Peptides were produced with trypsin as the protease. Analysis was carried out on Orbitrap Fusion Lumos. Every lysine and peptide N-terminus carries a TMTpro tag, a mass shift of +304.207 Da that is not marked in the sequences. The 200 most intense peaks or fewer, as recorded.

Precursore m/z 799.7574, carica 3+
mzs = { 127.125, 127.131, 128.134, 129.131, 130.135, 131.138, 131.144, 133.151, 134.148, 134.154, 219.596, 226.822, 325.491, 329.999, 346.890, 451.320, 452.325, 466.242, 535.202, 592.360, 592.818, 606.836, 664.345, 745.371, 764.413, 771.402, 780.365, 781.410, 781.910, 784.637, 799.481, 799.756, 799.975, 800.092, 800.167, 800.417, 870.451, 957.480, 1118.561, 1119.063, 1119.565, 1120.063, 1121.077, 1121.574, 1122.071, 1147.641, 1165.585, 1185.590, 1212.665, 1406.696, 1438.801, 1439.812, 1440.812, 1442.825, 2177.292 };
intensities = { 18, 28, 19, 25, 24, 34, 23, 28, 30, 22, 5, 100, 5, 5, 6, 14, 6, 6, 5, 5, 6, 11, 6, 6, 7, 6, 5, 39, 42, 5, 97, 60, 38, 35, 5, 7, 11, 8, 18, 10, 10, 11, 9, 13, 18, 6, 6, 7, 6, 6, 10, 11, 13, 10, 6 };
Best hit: STVYDSIN[+0.9840]KGQEGSFR (confidence 0.90)
PTMs: deamidation on N8 | Elemental formula: C92[13C]14H167N23[15N]4O35 | Theoretical neutral mass: 2396.2469 Da | Error: +1.4 ppm | Bond coverage: 7 of 15 | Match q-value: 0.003 | Protein: Serine protein kinase (prkA, Q6MR70) | Position in protein: 187-202 | Species: Bdellovibrio bacteriovorus | Precursor neutral mass: 2396.250 Da | Stretches of unproven order: S1-V3, Y4-D5, G10-E12, G13-R16
Assignments:
y(4) 466.24
y(7) 780.37
y(8) 1212.67
y(8)++ 606.84
y(9)++ 664.35
y(11)++ 764.41
b(3) 592.36
b(5) 870.45
b(6) 957.48
b(8) 1185.59
precursor+++ 799.76
reporter ion 127.13
reporter ion 127.13
reporter ion 128.13
reporter ion 129.13
reporter ion 130.14
reporter ion 131.14
reporter ion 131.14
reporter ion 133.15
reporter ion 134.15
reporter ion 134.15
precursor+++ isotope 800.09